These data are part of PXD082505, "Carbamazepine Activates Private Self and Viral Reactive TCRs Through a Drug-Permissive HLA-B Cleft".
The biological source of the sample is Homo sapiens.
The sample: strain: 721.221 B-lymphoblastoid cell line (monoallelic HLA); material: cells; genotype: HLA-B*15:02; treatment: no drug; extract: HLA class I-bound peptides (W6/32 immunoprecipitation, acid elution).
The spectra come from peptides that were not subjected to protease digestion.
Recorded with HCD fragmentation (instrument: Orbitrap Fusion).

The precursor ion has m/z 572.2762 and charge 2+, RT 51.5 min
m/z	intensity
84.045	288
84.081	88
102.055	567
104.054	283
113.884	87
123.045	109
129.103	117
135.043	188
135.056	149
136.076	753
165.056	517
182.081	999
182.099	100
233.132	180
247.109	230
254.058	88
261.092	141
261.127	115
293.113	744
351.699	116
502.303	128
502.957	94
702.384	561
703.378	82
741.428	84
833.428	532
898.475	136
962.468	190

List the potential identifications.
M[+15.9949]LKIAEMEY
Reliability: 99%

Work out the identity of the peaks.
182.081	y(1)
136.076	immonium Y
293.113	y(2)-H2O
102.055	immonium E
702.384	b(6)
833.428	b(7)
84.045	immonium E-H2O
104.054	immonium M
962.468	b(8)
233.132	a(2)
261.092	internal-EM
898.475	b(8)-CH4SO
502.303	b(4)
351.699	b(6) 2+
261.127	b(2)
84.081	immonium K-NH3

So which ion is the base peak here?
Assignment for m/z 182.081: y(1), i.e. the last residue (Y), charge 1+.

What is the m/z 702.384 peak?
For m/z 702.384, the assignment is b(6): the first 6 residues (MLKIAE), charge 1+.